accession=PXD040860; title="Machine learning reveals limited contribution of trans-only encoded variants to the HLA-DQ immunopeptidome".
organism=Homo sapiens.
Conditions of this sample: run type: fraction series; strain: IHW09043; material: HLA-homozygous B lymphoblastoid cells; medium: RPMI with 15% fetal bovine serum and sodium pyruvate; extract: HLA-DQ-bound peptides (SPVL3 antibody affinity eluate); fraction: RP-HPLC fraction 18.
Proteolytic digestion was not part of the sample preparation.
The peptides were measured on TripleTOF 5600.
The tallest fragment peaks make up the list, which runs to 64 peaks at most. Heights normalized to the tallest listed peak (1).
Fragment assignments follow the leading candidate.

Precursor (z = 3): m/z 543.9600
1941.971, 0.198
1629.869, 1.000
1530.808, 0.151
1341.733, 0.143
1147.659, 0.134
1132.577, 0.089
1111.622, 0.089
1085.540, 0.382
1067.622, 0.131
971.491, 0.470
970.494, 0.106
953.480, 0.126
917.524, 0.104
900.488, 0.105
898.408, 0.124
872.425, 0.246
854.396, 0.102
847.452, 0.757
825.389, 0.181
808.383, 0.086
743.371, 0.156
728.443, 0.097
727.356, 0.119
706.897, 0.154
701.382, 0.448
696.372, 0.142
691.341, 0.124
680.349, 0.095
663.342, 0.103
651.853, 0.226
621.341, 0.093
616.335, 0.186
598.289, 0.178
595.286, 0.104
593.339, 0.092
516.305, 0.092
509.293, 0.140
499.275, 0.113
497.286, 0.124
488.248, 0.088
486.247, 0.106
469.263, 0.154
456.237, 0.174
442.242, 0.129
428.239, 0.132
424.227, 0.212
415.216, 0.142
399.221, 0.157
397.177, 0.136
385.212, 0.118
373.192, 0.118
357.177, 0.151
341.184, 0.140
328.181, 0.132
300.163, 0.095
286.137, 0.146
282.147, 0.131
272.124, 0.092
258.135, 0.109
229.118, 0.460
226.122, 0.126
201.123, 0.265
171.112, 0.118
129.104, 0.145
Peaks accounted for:
847.452	y8
424.227	y8^2
1132.577	y11 +DGL
616.335	y12^2 +V
651.853	y13^2 +A
701.382	y14^2 +V
1530.808	y15 +E
229.118	b2 +VE
328.181	b3 +V
399.221	b4 +A
663.342	b13^2
516.305	y5-H2O
201.123	a2
1629.869	precursor
272.124	internal VDG
286.137	internal AVD
Candidate: VEVAVDGLPSETKKTG (prob. 0.90)
Calculated mass: 1628.8621 Da | Precursor error: -2.4 ppm | Matched intensity: 40% | Backbone bonds with an ion: 7 of 15 | Taxon: Homo sapiens | Observed mass: 1628.858 Da | Residues whose order the peaks leave open: D6-L8, P9-K13, K14-G16